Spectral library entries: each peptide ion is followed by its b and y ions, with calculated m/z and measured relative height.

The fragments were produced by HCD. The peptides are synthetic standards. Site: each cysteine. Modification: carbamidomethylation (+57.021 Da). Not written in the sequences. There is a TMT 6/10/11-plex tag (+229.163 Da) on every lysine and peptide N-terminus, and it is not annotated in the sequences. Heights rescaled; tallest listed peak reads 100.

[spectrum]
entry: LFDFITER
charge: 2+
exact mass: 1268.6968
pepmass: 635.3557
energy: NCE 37
Product m/z rel_int [%] ion
175.119     61          y1
304.162     5           y2
343.254     25          b1
405.209     5           y3
490.323     11          b2
518.293     5           y4
605.350     100         b3
665.362     89          y5
752.418     65          b4
780.389     11          y6
865.502     26          b5
927.457     30          y7
966.550     10          b6
1095.592    16          b7

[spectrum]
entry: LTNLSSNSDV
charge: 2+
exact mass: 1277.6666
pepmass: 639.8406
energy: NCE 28
Product m/z rel_int [%] ion
118.086     11          y1
233.113     32          y2
320.145     18          y3
343.254     6           b1
434.188     7           y4
444.302     5           b2
558.345     31          b3
671.429     100         b4
758.461     96          b5
845.493     58          b6
959.536     36          b7
1046.568    21          b8
1161.595    17          b9

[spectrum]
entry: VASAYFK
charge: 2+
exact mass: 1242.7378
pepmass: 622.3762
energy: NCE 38
Product m/z rel_int [%] ion
329.239     100         b1
376.276     65          y1
400.276     53          b2
487.308     47          b3
523.344     56          y2
558.345     59          b4
686.407     39          y3
721.408     46          b5
757.445     25          y4
844.477     37          y5
868.477     15          b6
915.514     70          y6

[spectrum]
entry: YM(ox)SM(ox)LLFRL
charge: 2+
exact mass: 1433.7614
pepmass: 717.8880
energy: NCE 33
Product m/z rel_int [%] ion
288.203     19          y2
393.234     100         b1
435.271     33          y3
540.269     26          b2
548.355     26          y4
627.301     19          b3
652.341     67          b8 2+
774.336     43          b4
808.475     24          y6
887.420     64          b5
895.507     24          y7
1000.505    55          b6
1042.542    19          y8
1147.573    14          b7

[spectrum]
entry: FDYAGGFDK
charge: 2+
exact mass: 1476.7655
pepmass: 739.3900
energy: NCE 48
Product m/z rel_int [%] ion
376.276     40          y1
377.239     25          b1
491.303     4           y2
492.266     100         b2
638.371     1           y3
655.329     11          b3
695.393     1           y4
726.366     5           b4
752.414     2           y5
783.387     4           b5
823.451     2           y6
840.409     2           b6

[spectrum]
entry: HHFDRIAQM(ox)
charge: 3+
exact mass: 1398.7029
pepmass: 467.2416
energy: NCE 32
Product m/z rel_int [%] ion
166.053     44          y1
252.648     27          b2 2+
326.182     9           b3 2+
367.229     100         b1
383.695     8           b4 2+
461.746     32          b5 2+
504.288     38          b2
517.248     10          y8 2+
518.288     15          b6 2+
553.806     52          b7 2+
617.836     58          b8 2+
749.361     16          y6
766.383     9           b4
896.429     21          y7
1106.606    4           b7

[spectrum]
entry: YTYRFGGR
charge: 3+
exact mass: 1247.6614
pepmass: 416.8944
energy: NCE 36
Product m/z rel_int [%] ion
175.119     75          y1
218.619     4           y4 2+
232.140     10          y2
289.162     68          y3
296.669     5           y5 2+
378.201     11          y6 2+
393.234     69          b1
407.226     20          b4 2+
428.725     20          y7 2+
436.230     100         y4
494.281     91          b2
509.271     8           b6 2+
657.345     19          b3

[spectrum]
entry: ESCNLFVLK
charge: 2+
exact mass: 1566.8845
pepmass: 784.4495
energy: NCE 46
Product m/z rel_int [%] ion
359.213     61          b1
376.276     40          y1
446.245     30          b2
489.360     26          y2
588.428     8           y3
606.275     38          b3
720.318     100         b4
735.497     5           y4
833.402     33          b5
848.581     1           y5
980.471     13          b6
1079.539    2           b7

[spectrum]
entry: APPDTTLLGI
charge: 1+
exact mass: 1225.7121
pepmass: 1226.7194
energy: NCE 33
Product m/z rel_int [%] ion
301.207     56          b1
398.260     15          b2
610.340     61          b4
711.387     10          b5
812.435     21          b6
829.467     3           y8
925.519     28          b7
926.519     100         y9
1038.603    21          b8
1095.625    7           b9

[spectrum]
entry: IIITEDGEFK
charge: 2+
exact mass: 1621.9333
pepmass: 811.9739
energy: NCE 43
Product m/z rel_int [%] ion
343.254     100         b1
376.276     25          y1
456.338     44          b2
523.344     15          y2
569.422     12          b3
652.387     1           y3
670.470     4           b4
709.408     16          y4
799.513     2           b5
824.435     4           y5
914.540     4           b6
953.478     2           y6
971.561     1           b7
1054.525    4           y7
1100.604    2           b8
1167.609    2           y8